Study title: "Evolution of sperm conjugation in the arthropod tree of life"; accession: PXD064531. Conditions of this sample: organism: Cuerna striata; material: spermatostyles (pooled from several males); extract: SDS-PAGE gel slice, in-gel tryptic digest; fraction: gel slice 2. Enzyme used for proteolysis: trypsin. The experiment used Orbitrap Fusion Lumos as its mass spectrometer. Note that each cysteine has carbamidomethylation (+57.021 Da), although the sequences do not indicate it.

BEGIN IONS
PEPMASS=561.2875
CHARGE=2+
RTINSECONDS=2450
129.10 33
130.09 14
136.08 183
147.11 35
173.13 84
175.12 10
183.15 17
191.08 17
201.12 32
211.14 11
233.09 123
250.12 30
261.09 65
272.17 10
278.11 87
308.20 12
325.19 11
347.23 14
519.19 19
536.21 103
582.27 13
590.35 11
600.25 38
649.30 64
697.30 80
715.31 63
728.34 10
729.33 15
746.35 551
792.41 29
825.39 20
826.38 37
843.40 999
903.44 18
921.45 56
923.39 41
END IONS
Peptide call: TVESDGSVLSK
Estimated probability: 90%
Molecular formula: C46H80N12O20; Calculated monoisotopic mass: 1120.5612 Da; Intensity explained: 11%; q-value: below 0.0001; Order not fixed by the main ion series: T1-V2, S4-D5, G6-V8, L9-S10
Fragment annotation: {"173.13": "a2", "921.45": "y9", "147.11": "y1", "129.10": "y1-H2O", "201.12": "b2", "792.41": "y8", "903.44": "y9-H2O", "130.09": "y1-NH3", "347.23": "y3", "590.35": "y6"}
Further peaks fit a co-eluting peptide: YNPPINCDK, 2+, precursor 560.76. Ions: b2 278.11, y4 536.21, y5 649.30, y6 746.35, y7 843.40